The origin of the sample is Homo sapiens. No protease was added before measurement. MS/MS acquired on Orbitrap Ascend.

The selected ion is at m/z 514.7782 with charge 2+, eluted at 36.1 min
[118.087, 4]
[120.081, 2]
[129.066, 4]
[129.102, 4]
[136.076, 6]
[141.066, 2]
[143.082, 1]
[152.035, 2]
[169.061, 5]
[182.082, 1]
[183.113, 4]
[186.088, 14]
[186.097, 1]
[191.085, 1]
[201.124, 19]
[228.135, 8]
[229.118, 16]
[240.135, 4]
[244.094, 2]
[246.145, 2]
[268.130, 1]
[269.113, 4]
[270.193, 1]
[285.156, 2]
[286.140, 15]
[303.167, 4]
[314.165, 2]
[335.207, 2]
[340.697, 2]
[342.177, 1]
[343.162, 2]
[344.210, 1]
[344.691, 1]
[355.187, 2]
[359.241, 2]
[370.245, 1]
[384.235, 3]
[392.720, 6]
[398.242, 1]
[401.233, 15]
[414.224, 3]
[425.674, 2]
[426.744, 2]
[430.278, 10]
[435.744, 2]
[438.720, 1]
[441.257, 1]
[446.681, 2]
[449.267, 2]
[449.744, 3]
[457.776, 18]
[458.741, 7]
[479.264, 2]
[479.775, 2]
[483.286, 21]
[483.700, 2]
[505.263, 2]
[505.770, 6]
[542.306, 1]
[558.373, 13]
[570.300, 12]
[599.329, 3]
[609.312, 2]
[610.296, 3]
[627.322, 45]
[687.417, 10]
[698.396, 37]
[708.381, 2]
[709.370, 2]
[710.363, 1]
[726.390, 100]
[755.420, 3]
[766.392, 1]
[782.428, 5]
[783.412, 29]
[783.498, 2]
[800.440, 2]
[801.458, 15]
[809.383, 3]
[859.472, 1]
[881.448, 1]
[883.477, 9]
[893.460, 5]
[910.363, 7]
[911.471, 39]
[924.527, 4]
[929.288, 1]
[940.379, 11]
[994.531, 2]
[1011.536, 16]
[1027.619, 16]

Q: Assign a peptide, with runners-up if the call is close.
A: {"RLNGEGVGQV": 0.99}

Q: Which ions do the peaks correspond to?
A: y(1)+ at 118.087; internal GQ at 186.088; y(2)-H2O+ at 228.135; y(2)-NH3+ at 229.118; internal GEG at 244.094; y(2)+ at 246.145; b(2)+ at 270.193; y(3)-H2O+ at 285.156; y(3)-NH3+ at 286.140; y(3)+ at 303.167; b(6)++ at 314.165; internal GVGQ at 342.177; b(7)-NH3++ at 355.187; b(3)+ at 384.235; b(4)+ at 441.257; parent-H2O++ at 505.770; a(5)+ at 542.306; b(5)+ at 570.300; a(6)+ at 599.329; b(6)-H2O+ at 609.312; b(6)-NH3+ at 610.296; b(6)+ at 627.322; a(7)+ at 698.396; b(7)-H2O+ at 708.381; b(7)-NH3+ at 709.370; b(7)+ at 726.390; a(8)+ at 755.420; b(8)-NH3+ at 766.392; b(8)+ at 783.412; a(9)+ at 883.477; b(9)-H2O+ at 893.460; b(9)+ at 911.471
Another precursor seems to contribute: DLNEKARAL, charge 2, m/z 515.29; its peaks: b(3)+ at 343.162; y(3)+ at 359.241; y(4)+ at 430.278; y(5)+ at 558.373; y(6)+ at 687.417; y(7)+ at 801.458